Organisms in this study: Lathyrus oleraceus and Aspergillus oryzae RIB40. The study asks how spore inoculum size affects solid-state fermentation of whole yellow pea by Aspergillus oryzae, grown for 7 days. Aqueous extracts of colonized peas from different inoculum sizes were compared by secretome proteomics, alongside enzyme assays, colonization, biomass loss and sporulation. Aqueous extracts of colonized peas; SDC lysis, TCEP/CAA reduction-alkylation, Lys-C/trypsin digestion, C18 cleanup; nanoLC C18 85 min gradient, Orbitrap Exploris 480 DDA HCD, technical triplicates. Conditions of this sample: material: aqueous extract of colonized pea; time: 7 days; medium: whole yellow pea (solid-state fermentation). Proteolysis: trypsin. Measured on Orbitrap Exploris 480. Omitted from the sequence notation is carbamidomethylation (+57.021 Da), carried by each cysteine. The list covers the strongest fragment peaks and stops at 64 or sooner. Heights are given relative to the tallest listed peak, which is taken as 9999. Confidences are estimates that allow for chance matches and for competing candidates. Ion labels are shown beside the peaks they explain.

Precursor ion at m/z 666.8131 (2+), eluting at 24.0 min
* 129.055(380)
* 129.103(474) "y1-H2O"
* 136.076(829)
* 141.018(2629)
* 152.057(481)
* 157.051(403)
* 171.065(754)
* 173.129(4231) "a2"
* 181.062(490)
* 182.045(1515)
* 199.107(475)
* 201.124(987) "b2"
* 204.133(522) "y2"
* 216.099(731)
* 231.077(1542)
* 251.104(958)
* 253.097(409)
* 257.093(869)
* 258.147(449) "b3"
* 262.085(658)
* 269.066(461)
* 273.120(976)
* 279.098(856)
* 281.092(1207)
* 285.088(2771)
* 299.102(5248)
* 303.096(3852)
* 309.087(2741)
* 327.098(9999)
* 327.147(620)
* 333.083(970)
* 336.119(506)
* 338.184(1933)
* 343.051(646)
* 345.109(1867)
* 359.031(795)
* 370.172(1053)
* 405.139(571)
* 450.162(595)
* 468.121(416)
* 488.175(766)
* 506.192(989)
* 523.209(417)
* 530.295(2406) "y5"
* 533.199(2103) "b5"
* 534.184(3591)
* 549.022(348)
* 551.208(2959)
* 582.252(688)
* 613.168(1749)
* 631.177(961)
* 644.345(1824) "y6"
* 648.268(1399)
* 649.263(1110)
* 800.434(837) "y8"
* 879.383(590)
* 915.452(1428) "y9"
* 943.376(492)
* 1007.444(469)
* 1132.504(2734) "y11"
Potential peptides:
#1 SIGCDGVNPQTGK | near certain, 99%
Modifications: only the fixed ones
Chemical formula: C53H89N17O21S
Bonds covered: 7 of 12
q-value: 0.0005
Observed mass: 1331.612 Da
Order not shown by the fragments: S1-I2, G6-V7, P9-T11, G12-K13